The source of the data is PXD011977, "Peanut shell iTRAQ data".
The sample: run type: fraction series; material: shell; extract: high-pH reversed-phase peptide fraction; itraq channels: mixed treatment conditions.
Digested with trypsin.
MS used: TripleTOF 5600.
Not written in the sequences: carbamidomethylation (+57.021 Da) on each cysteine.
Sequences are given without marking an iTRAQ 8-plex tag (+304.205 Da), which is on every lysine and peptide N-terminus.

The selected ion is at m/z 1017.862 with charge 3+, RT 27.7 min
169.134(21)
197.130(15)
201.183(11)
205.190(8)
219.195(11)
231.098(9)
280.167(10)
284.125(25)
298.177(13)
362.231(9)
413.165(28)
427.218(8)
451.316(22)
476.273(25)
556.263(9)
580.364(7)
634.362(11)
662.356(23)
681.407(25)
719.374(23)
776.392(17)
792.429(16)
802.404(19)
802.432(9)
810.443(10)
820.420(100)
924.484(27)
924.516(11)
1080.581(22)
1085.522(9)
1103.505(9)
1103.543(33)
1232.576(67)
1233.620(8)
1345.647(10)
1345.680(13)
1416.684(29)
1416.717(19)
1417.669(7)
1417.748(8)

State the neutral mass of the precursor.
3050.564 Da, from (m/z − 1.00728) × 3.

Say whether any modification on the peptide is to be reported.
None to report.

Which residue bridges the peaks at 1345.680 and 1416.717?
The interval measures 71.037 and matches alanine (A), residue mass 71.037.

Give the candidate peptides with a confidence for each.
GNWGTPADEIAPVTEEGVNETEK 0.99

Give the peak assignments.
169.13: internal PV-CO; 197.13: internal PV; 231.10: internal TE; 280.17: internal PVT-H2O; 284.13: internal PAD; 298.18: internal PVT; 362.23: b1; 413.17: internal PADE; 427.22: internal PVTE; 451.32: y1; 476.27: b2; 580.36: y2; 634.36: a3; 662.36: b3; 681.41: y3; 719.37: b4; 792.43: y4-H2O; 802.40: b5-H2O; 810.44: y4; 820.42: b5; 924.48: y5; 1080.58: y7; 1085.52: b8-H2O; 1103.54: b8; 1232.58: b9; 1345.65: y22²⁺; 1345.68: b10; 1416.72: b11